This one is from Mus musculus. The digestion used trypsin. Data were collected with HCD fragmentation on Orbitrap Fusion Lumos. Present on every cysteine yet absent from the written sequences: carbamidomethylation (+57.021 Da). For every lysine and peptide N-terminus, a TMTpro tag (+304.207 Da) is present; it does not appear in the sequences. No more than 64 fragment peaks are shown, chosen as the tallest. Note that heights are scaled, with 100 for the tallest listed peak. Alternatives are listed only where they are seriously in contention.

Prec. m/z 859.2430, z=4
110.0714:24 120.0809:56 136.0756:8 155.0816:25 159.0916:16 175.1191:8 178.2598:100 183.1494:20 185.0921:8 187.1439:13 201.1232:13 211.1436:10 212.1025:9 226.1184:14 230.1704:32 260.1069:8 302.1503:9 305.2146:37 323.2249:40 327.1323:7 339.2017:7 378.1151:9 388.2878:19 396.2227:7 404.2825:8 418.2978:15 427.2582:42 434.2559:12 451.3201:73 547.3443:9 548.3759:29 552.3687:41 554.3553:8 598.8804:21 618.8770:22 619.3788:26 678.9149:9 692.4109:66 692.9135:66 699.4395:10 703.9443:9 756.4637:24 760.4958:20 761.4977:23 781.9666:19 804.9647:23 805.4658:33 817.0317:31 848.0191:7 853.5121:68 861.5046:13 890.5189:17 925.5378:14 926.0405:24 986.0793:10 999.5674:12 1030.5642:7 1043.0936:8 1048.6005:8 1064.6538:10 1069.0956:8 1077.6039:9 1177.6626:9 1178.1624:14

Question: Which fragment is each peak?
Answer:
- y1, 451.32
- y2, 552.37
- y3, 699.44
- y4, 756.46
- y5, 853.51
- y5++, 427.26
- b1, 434.26
- b2, 547.34
- b4++, 554.36
- b5++, 618.88
- b6++, 692.41
- b8++, 804.96
- b9++, 861.50
- b11++, 925.54
- b14-NH3++, 1077.60
- b16-NH3++, 1177.66
- int PGF, 302.15
- int PQL, 339.20
- int PQLG, 396.22
- imm(F), 120.08
- tag ion, 305.21
- b5++ isotope, 619.38
- b6++ isotope, 692.91
- b8++ isotope, 805.47
- b11++ isotope, 926.04
- b16-NH3++ isotope, 1178.16

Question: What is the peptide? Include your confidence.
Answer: ELQKEFPQLGAFSSLSPIPGFTK (prob. 99%)

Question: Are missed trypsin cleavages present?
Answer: The chain stayed uncut after K4, which makes 1.

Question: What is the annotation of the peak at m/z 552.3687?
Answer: At m/z 552.3687 the ion is y2, which denotes the last 2 residues (TK), charge 1+.

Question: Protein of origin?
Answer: Malonyl-CoA decarboxylase, mitochondrial (Mlycd, Q99J39), residues 313 to 335.

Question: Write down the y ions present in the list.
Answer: y1, y2, y3, y4 and y5.